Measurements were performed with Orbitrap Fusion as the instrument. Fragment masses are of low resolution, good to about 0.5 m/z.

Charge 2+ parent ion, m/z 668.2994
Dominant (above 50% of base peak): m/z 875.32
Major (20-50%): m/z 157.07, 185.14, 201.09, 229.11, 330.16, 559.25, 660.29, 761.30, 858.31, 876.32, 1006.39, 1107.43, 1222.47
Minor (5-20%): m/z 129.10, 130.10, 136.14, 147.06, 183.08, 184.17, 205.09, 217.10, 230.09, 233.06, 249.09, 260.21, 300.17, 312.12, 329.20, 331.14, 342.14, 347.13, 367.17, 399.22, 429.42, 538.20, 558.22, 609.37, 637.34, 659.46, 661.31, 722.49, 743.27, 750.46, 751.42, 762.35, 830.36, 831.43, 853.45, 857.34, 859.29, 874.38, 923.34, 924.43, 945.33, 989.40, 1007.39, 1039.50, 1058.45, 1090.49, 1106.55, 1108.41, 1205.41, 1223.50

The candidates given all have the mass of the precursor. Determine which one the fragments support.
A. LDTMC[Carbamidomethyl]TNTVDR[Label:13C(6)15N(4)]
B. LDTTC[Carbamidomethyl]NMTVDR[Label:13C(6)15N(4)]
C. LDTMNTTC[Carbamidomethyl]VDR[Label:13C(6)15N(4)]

C, which is LDTMNTTC[Carbamidomethyl]VDR[Label:13C(6)15N(4)]. Tally of matched b and y ions: 10 for A, 8 for B and 12 for C.

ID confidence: secure
Annotated peaks: y1 (185.14); a2 (201.09); b2 (229.11); y2 (300.17); b3-H2O (312.12); b3 (330.16); y3 (399.22); y7-H2O 2+ (429.42); b5-NH3 (558.22); y4 (559.25); precursor-H2O 2+ (659.46); y5 (660.29); y5 isotope (661.31); y6-H2O (743.27); y6 (761.30); y6 isotope (762.35); y7-H2O (857.34); y7-NH3 (858.31); y7-NH3 isotope (859.29); y7 (875.32); y7 isotope (876.32); y8-NH3 (989.40); y8 (1006.39); y8 isotope (1007.39); y9-NH3 (1090.49); y9 (1107.43); y9 isotope (1108.41); y10-NH3 (1205.41); y10 (1222.47); y10 isotope (1223.50)